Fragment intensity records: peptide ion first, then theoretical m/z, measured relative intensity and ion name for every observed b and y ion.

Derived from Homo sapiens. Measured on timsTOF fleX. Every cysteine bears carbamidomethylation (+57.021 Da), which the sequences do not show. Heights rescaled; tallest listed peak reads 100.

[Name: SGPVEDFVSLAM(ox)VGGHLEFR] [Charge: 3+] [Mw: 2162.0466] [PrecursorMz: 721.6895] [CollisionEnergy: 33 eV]
#ProductMz, Abund %, assignment
566.782, 100, y10++
911.943, 82, y16++
789.909, 60, y14++
815.416, 56, y7
847.422, 55, y15++
732.320, 45, b7
531.263, 42, y9++
1132.557, 40, y10
961.477, 38, y17++
666.840, 37, y12++
716.374, 36, y13++
585.251, 30, b6
914.484, 25, y8
470.225, 19, b5
758.394, 15, y6
831.388, 14, b8
1061.520, 13, y9
//

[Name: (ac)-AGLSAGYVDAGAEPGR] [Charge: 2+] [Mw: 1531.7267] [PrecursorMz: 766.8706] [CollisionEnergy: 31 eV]
#ProductMz, Abund %, assignment
529.273, 100, y5
586.294, 77, y6
458.236, 71, y4
772.358, 71, y8
876.410, 65, b9
947.447, 49, b10
871.427, 37, y9
657.331, 28, y7
1004.468, 11, b11
//

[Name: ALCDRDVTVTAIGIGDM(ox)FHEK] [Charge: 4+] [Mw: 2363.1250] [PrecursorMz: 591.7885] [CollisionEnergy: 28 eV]
#ProductMz, Abund %, assignment
496.729, 100, y8++
525.240, 82, y9++
466.219, 74, b8++
767.882, 71, y14++
617.300, 65, y11++
581.782, 62, y10++
822.345, 60, y6
992.451, 58, y8
717.358, 56, y13++
440.187, 50, y7++
931.430, 42, b8
1202.583, 42, b11
830.383, 40, b7
707.318, 36, y5
616.287, 31, b5
879.367, 29, y7
1162.556, 27, y10
1233.593, 23, y11
1049.472, 19, y9
413.214, 17, y3
1030.499, 8, b9
667.824, 7, y12++
731.314, 7, b6
1131.546, 7, b10
//

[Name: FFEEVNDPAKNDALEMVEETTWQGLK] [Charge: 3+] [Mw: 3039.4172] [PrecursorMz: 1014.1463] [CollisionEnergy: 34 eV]
#ProductMz, Abund %, assignment
782.390, 100, y13++
1190.605, 100, y10
1155.018, 91, b20++
925.917, 90, b16++
725.848, 85, y12++
860.397, 81, b15++
1039.972, 80, b18++
1362.610, 80, b23++
962.494, 76, y8
1104.494, 75, b19++
445.277, 74, y4
1049.457, 74, b9
881.368, 73, b7
795.875, 69, b14++
732.404, 66, y6
739.333, 66, b13++
631.356, 63, y5
833.452, 62, y7
1091.537, 53, y9
1321.646, 53, y11
975.451, 48, b17++
1563.772, 38, y13
766.341, 33, b6
317.218, 24, y3
652.298, 22, b5
1447.663, 10, b25++
//

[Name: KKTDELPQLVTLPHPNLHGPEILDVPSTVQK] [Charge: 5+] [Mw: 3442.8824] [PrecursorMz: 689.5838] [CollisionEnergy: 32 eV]
#ProductMz, Abund %, assignment
659.372, 100, y6
715.398, 38, b6
758.441, 37, y7
602.314, 33, b5
986.552, 30, y9
873.973, 28, y16++
663.369, 28, y12++
1039.555, 27, y19++
275.171, 27, y2
576.835, 27, b10++
683.901, 26, b12++
470.759, 25, b8++
906.504, 23, b16++
527.301, 22, b9++
760.409, 22, y14++
800.956, 22, b14++
691.880, 21, y13++
922.499, 20, y17++
627.359, 20, b11++
330.190, 20, y6++
475.287, 18, y4
873.468, 17, y8
562.320, 16, y5
940.510, 16, b8
406.729, 15, b7++
1325.731, 15, y12
473.272, 14, b4
1228.678, 12, y11
358.203, 11, b6++
374.240, 11, y3
812.451, 11, b7
1146.621, 10, y21++
1096.097, 8, y20++
1108.613, 8, b20++
1252.697, 8, y23++
991.029, 6, y18++
1253.710, 6, b11
1053.594, 6, b9
1196.155, 3, y22++
1366.794, 3, b12
//